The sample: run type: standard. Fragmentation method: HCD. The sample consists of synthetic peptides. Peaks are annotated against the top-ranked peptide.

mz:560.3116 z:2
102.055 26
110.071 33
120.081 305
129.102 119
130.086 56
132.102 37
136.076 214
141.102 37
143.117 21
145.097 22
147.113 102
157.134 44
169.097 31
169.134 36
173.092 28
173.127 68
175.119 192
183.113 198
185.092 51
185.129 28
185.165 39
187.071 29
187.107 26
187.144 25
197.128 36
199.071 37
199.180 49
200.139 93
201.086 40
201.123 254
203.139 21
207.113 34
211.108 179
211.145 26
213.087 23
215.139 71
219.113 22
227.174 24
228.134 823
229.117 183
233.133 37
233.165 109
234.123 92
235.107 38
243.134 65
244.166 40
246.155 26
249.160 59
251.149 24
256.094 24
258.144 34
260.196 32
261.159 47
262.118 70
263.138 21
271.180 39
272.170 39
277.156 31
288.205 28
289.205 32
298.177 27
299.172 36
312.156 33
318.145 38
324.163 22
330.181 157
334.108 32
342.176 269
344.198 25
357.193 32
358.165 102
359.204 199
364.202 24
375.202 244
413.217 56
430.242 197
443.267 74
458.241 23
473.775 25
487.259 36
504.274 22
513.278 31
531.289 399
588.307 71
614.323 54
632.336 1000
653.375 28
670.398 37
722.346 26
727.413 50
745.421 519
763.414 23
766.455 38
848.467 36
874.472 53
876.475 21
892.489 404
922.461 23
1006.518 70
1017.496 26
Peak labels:
mz,ion
175.119,y1 +R
359.204,y3 +PS
430.242,y4 +A
531.289,y5 +T
632.336,y6 +T
745.421,y7 +L
892.489,y8 +F
228.134,b2 +LN
375.202,b3 +F
342.176,y3-NH3
413.217,y4-NH3
513.278,y5-H2O
614.323,y6-H2O
727.413,y7-H2O
874.472,y8-H2O
211.108,b2-NH3
357.193,b3-H2O
200.139,a2
141.102,int(AP-CO)
145.097,int(TA-CO)
169.097,int(AP)
173.092,int(TA)
185.092,int(PS)
187.144,int(LT-CO)
197.128,int(LT-H2O)
215.139,int(LT)
233.165,int(FL-CO)
234.123,int(NF-CO)
261.159,int(FL)
262.118,int(NF)
120.081,immonium F
Putative peptide: LNFLTTAPSR
ID confidence: confident, 99%
Chemical formula: C50H82N14O15 | Monoisotopic mass: 1118.6084 Da | Error: +0.2 ppm | Matched intensity: 63% | Bond coverage: 7 of 9 | Measured neutral mass: 1118.609 Da | Order not fixed by the main ion series: L1-N2, P8-S9